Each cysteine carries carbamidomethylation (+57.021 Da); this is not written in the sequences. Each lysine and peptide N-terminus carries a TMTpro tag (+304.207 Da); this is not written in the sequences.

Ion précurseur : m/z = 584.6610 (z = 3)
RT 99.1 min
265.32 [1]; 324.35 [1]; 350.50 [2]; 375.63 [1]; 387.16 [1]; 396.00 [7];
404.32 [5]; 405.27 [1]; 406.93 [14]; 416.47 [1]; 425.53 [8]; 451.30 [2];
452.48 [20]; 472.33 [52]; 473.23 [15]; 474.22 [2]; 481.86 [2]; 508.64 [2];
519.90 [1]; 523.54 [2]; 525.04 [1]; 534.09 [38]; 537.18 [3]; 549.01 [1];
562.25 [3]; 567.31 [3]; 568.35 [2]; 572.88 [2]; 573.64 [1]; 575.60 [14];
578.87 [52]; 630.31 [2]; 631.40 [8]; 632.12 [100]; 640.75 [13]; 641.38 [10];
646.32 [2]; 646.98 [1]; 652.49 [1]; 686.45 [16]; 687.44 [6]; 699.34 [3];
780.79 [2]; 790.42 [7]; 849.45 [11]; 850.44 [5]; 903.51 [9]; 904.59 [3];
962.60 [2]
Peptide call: VPECLYTLPSLR
Match confidence: 0.99
Precursor error: -0.0 ppm
Matched intensity: 83%
Cleavages seen: 5 of 11
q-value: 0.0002
Neutral mass: 1750.961 Da
Residues whose order the peaks leave open: P2-C4, T7-L8, P9-R12
Marked peaks: 404.32 (b1), 405.27 (b1 isotope), 425.53 (y7²⁺), 452.48 (b5²⁺), 472.33 (y4), 473.23 (y4 isotope), 481.86 (y8²⁺), 534.09 (b6²⁺), 567.31 (y5-H2O), 575.60 (b7-H2O²⁺), 578.87 (precursor-H2O³⁺), 632.12 (b8-H2O²⁺), 640.75 (b8²⁺), 686.45 (y6), 687.44 (y6 isotope), 790.42 (b4), 849.45 (y7), 850.44 (y7 isotope), 903.51 (b5), 904.59 (b5 isotope), 962.60 (y8)

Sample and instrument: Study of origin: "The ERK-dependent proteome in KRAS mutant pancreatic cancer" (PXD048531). Source organism: Homo sapiens. The sample: material: cultured cells; health: pancreatic ductal adenocarcinoma (KRAS mutant); extract: total peptides (global proteome); multiplexed conditions: SCH772984 1 uM vs vehicle (DMSO), 1 h and 24 h; fraction: 16. The proteins underwent trypsin digestion. Which instrument and fragmentation? Orbitrap Fusion Lumos and CID. The fragment scans are low resolution (about ±0.5 m/z).